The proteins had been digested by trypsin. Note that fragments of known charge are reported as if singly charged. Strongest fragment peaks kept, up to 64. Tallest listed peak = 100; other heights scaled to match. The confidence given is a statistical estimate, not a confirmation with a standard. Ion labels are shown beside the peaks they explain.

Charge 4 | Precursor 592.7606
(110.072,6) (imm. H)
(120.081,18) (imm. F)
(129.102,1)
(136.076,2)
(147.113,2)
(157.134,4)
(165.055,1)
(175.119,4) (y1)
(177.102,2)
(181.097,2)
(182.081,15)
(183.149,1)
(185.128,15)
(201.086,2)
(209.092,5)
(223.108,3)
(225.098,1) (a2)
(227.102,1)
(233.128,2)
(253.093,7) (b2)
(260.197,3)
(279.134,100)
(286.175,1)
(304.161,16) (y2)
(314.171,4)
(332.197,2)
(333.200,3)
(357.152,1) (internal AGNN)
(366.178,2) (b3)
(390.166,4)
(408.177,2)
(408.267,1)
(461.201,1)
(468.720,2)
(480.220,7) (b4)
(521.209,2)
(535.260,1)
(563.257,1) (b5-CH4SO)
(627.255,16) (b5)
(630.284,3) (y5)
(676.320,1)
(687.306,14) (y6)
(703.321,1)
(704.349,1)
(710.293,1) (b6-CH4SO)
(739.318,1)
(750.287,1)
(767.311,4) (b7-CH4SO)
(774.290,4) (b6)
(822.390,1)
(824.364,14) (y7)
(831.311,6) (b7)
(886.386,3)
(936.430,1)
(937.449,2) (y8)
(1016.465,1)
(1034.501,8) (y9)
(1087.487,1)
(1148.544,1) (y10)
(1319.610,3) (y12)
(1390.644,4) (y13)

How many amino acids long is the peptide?
21 amino acid residues.

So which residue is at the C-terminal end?
R = arginine.

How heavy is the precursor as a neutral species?
The m/z less the proton mass (1.00728), all multiplied by 4, is 2367.013 Da.

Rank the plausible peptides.
DHINM(+15.99)M(+15.99)GFAGNNPLHGPNDER
Match confidence: 0.98

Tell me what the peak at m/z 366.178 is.
m/z 366.178 = b3; the first 3 residues (DHI), charge 1+.

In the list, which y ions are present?
y1, y2, y5, y6, y7, y8, y9, y10, y12 and y13.

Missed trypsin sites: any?
The peptide contains none.